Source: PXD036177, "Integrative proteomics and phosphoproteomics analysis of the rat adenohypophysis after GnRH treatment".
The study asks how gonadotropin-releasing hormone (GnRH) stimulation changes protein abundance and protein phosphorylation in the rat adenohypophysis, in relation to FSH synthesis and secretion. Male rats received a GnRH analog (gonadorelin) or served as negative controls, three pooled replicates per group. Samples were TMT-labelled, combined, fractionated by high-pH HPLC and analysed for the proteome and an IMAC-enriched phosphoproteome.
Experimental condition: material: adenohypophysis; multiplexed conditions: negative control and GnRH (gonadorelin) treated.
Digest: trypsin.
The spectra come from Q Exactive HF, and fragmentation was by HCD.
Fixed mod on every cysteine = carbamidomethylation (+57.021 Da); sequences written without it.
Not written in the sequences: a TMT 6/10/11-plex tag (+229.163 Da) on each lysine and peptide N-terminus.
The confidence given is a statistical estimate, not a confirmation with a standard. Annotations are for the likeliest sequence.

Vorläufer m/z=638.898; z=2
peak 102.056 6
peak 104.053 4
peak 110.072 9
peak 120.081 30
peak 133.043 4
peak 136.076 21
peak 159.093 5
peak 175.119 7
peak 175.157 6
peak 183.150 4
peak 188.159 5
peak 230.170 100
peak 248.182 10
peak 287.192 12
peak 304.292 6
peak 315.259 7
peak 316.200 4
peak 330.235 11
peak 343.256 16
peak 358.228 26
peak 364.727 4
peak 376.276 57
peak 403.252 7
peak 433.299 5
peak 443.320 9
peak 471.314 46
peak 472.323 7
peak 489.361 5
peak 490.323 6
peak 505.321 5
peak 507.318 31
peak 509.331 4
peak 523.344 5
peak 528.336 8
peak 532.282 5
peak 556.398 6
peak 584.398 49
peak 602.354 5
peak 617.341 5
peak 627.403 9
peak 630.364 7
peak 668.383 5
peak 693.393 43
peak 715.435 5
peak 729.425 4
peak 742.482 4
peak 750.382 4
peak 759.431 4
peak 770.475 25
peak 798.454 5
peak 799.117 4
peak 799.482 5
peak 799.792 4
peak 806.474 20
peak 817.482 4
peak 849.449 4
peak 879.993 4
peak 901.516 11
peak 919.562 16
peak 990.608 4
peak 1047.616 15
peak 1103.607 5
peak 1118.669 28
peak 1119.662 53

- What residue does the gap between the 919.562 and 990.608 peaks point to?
  Spacing 71.046 -> alanine (A), residue mass 71.037.

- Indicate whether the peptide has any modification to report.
  No modification to report.

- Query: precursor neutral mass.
  M = (m/z − 1.00728) × 2 = 1275.781 Da.

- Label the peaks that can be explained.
  y1 = 376.28, y2 = 507.32, y3 = 693.39, y4 = 806.47, y5 = 919.56, y6 = 990.61, b1 = 287.19, b2 = 358.23, b3 = 471.31, b4 = 584.40, b5 = 770.48, b6 = 901.52, a2 = 330.24, a3 = 443.32, a4 = 556.40, a5 = 742.48, imm. M = 104.05, imm. W = 159.09, whole tag = 230.17

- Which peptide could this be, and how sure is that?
  GALLWMK, probability 99%

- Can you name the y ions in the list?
  y1, y2, y3, y4, y5 and y6.

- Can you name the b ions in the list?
  b1, b2, b3, b4, b5 and b6.

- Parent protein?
  Islet cell autoantigen 1-like protein (Ica1l, Q6RUG5), residues 161 to 167; it is shared, with other genes numbering 1.